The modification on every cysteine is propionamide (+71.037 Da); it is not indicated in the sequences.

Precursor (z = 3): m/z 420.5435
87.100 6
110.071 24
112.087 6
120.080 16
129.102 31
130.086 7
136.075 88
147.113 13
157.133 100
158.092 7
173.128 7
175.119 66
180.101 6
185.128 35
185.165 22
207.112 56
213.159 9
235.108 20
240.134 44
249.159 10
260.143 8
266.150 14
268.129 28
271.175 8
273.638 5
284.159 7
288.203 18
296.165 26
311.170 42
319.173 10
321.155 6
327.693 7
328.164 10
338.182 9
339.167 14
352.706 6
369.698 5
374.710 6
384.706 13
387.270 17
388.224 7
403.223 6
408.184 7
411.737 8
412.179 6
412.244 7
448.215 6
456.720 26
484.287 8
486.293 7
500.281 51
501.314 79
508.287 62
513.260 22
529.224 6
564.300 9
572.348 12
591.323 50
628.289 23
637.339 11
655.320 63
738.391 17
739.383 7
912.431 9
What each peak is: y1 at 175.119, y3 at 403.223, y4 at 500.281, y5 at 637.339, y5^2 at 319.173, y6 at 738.391, y6^2 at 369.698, y7 at 912.431, y7^2 at 456.720, y8^2 at 513.260, b2 at 235.108, y1-NH3 at 158.092, a2 at 207.112, imm H at 110.071, imm R-NH3 at 112.087, imm Y at 136.075
Suggested sequence: AYICTHPLDR
Chance of being right: 0.98
Runners-up: none in contention
Elemental formula: C55H86N16O16S; Theoretical neutral mass: 1258.6128 Da; Mass error: -3.3 ppm; Explained intensity: 32%; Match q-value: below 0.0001; Protein match: Complex I assembly factor ACAD9, mitochondrial (ACAD9, A0A3Q1MP25); Residues: 609-618; Order taken from the database: A1-Y2, L8-D9

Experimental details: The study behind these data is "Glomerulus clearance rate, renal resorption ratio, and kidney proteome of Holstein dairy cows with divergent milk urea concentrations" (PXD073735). The origin of the sample is Bos taurus. Recorded for this sample: strain: German Holstein; material: kidney cortex and medulla; medium: total mixed ration, 15% crude protein. The digest was prepared with trypsin. The peptides were measured on Q Exactive HF.